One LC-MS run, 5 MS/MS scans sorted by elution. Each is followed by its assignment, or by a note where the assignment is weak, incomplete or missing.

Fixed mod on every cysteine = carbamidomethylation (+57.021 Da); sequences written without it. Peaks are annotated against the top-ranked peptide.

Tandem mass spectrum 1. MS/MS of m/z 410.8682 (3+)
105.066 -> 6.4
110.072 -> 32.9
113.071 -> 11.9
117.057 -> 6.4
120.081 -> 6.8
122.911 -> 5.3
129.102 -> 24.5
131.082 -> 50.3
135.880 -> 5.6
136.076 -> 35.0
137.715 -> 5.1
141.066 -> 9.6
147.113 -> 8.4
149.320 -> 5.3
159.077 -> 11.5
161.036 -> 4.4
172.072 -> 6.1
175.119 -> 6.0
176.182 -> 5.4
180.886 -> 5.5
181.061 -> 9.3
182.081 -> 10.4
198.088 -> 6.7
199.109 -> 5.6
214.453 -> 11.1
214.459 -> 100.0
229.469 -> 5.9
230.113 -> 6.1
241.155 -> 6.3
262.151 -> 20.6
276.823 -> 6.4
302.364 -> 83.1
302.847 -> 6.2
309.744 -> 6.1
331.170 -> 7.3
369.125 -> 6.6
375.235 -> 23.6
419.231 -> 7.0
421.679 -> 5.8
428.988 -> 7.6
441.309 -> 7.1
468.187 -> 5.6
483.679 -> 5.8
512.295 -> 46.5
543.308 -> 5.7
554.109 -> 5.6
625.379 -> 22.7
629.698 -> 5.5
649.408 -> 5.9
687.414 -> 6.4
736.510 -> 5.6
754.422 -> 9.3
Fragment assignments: 175.12: y1 +R; 262.15: y2 +S; 375.24: y3 +L; 512.30: y4 +H; 625.38: y5 +I; 754.42: y6 +E; 159.08: b2 +GT; 141.07: b2-H2O; 198.09: b3-H2O; 131.08: a2; 110.07: imm H
Peptide matches:
- GTGNM[+15.9949]EIHLSR [99%]

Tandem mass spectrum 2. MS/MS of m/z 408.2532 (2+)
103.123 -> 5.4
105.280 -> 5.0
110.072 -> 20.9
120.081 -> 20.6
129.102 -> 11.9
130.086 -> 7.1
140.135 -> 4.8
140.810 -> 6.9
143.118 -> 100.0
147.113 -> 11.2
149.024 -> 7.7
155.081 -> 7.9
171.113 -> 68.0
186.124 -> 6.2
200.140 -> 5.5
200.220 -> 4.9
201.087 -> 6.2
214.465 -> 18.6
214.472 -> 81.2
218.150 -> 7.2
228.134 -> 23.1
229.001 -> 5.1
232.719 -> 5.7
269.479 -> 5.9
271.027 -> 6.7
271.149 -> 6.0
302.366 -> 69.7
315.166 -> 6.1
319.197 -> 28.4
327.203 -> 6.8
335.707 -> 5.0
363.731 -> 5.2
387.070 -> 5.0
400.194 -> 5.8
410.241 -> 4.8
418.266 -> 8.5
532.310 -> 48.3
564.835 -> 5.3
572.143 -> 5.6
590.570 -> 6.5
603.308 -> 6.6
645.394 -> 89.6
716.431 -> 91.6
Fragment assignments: 147.11: y1 +K; 218.15: y2 +A; 532.31: y6; 645.39: y7 +L; 716.43: y8 +A; 171.11: b2 +VA; 129.10: y1-H2O; 130.09: y1-NH3; 200.14: y2-H2O; 315.17: y4-NH3; 143.12: a2
Peptide matches:
- VALVTGGAK [85%]

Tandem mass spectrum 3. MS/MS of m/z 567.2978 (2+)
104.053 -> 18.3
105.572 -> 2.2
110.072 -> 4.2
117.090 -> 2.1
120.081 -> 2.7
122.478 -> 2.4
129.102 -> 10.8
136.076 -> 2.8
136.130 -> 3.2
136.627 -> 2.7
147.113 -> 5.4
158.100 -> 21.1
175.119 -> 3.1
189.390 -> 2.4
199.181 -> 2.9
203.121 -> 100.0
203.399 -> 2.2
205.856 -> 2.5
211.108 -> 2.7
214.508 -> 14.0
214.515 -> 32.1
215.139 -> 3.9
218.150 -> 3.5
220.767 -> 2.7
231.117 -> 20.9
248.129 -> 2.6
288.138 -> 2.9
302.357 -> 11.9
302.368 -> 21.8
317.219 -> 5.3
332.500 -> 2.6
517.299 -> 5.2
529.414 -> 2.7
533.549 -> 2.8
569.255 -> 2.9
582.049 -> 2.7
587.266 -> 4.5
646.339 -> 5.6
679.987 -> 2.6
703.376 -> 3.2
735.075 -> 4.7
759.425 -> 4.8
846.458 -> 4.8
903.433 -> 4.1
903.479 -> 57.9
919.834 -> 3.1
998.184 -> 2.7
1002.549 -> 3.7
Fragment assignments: 147.11: y1 +K; 517.30: y4 +ELQ; 903.48: y8; 1002.55: y9 +V; 231.12: b2 +MV; 129.10: y1-H2O; 203.12: a2; 104.05: imm M
Peptide matches:
- MVSLDAELQK [80%]

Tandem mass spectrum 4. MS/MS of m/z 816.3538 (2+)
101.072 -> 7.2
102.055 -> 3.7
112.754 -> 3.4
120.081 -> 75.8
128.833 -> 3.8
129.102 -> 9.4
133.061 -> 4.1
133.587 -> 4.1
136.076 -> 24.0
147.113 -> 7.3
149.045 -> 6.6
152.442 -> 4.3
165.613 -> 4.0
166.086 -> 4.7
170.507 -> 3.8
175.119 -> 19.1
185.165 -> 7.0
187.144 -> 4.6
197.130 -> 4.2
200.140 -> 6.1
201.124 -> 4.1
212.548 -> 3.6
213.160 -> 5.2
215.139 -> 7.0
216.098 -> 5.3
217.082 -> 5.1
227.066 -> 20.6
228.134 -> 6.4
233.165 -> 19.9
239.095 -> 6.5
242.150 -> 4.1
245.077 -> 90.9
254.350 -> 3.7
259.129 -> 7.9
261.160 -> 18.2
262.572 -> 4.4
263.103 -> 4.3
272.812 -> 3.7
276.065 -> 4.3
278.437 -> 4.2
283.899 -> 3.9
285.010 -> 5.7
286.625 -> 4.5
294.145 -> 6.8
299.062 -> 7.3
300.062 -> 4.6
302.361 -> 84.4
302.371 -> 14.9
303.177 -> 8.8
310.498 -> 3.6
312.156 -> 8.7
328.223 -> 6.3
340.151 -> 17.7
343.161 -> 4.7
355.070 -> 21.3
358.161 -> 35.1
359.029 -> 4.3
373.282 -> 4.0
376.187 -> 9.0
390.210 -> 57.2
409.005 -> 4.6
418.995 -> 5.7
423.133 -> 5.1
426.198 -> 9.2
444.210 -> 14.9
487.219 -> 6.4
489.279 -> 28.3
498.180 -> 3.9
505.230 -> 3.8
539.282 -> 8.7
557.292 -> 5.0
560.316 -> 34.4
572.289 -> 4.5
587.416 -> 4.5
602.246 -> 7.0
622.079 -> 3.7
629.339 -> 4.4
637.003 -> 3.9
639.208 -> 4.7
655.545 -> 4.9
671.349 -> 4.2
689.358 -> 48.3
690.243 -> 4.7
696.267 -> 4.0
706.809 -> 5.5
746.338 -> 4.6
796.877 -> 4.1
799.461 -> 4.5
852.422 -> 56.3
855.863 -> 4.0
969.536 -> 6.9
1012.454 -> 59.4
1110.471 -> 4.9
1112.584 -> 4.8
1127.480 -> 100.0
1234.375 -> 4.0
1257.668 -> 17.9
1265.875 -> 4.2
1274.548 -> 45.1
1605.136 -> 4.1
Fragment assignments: 175.12: y1 +R; 303.18: y3 +GA; 390.21: y4 +S; 489.28: y5 +V; 560.32: y6 +A; 689.36: y7 +E; 852.42: y8 +Y; 1012.45: y9 +C; 1127.48: y10 +D; 1274.55: y11 +F; 245.08: b2 +ED; 358.16: b3 +L; 505.23: b4 +F; 671.35: y7-H2O; 227.07: b2-H2O; 340.15: b3-H2O; 487.22: b4-H2O; 602.25: b5-H2O; 102.06: a1; 217.08: a2; 216.10: int. SGA; 233.17: int. LF-CO; 261.16: int. LF; 263.10: int. FD; 276.07: int. DC; 376.19: int. DLF; 423.13: int. FDC; 120.08: imm F; 136.08: imm Y
Peptide matches:
- EDLFDCYEAVSGAR [99%]

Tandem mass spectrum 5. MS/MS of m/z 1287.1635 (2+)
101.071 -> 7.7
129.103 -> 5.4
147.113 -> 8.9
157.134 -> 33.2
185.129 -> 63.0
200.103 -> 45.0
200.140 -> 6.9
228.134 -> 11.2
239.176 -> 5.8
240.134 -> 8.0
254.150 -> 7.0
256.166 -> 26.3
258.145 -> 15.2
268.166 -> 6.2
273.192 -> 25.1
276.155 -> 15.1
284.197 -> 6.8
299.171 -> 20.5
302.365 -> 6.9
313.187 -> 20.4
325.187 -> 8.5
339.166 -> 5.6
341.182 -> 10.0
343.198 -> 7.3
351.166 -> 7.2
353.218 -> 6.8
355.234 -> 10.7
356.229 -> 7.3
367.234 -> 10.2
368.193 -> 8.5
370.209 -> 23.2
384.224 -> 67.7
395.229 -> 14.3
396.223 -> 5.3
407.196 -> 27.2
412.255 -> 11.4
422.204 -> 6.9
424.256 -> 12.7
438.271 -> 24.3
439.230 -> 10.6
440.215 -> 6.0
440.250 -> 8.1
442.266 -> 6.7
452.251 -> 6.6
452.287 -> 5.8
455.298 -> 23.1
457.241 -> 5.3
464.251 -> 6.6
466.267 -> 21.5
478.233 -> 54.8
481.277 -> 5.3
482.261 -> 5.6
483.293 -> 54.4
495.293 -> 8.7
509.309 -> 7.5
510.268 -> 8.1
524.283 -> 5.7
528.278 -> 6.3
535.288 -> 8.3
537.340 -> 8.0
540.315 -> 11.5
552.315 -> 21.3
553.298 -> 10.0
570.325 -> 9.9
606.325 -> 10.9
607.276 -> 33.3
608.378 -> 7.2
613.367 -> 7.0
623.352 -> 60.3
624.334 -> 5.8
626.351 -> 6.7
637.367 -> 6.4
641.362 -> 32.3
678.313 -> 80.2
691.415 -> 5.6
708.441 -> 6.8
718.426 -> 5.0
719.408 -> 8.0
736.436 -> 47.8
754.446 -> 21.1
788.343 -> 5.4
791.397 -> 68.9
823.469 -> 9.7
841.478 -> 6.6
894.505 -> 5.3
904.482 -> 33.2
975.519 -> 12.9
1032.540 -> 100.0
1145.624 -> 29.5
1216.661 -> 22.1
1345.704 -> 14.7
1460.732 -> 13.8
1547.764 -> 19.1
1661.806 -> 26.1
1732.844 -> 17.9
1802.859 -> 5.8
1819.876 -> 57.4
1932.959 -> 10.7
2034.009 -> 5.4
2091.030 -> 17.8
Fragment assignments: 147.11: y1 +K; 276.16: y2 +E; 407.20: y3 +M; 478.23: y4 +A; 607.28: y5 +E; 678.31: y6 +A; 791.40: y7 +I; 904.48: y8 +I; 975.52: y9 +A; 1032.54: y10 +G; 1145.62: y11 +I; 1216.66: y12 +A; 1345.70: y13 +E; 1460.73: y14 +D; 1547.76: y15 +S; 1661.81: y16 +N; 1732.84: y17 +A; 1819.88: y18 +S; 1932.96: y19 +I; 2034.01: y20 +T; 2091.03: y21 +G; 185.13: b2 +AI; 256.17: b3 +A; 384.22: b4 +Q; 483.29: b5 +V; 540.32: b6 +G; 641.36: b7 +T; 754.45: b8 +I; 841.48: b9 +S; 129.10: y1-H2O; 258.15: y2-H2O; 1802.86: y18-NH3; 466.27: b5-NH3; 623.35: b7-H2O; 624.33: b7-NH3; 736.44: b8-H2O; 823.47: b9-H2O; 894.51: b10-H2O; 157.13: a2; 356.23: a4; 455.30: a5; 613.37: a7; 200.10: int. AQ; 200.14: int. QV-CO; 228.13: int. QV; 299.17: int. AQV; 313.19: int. IAQ; 355.23: int. IGAI; 412.26: int. IAQV; 101.07: imm Q
Peptide matches:
- AIAQVGTISANSDEAIGAIIAEAMEK [99%]

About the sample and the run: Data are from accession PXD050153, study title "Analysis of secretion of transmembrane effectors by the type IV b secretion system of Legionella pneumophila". Sample: Legionella pneumophila. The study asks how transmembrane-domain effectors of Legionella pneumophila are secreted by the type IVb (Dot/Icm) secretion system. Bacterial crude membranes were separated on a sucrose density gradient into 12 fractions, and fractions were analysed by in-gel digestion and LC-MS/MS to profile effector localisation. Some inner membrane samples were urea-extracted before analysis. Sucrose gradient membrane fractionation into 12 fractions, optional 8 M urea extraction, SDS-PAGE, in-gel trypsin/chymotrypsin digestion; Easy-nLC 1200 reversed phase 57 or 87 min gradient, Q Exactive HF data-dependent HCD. Proteolytic enzyme: trypsin. MS/MS fragmentation: HCD.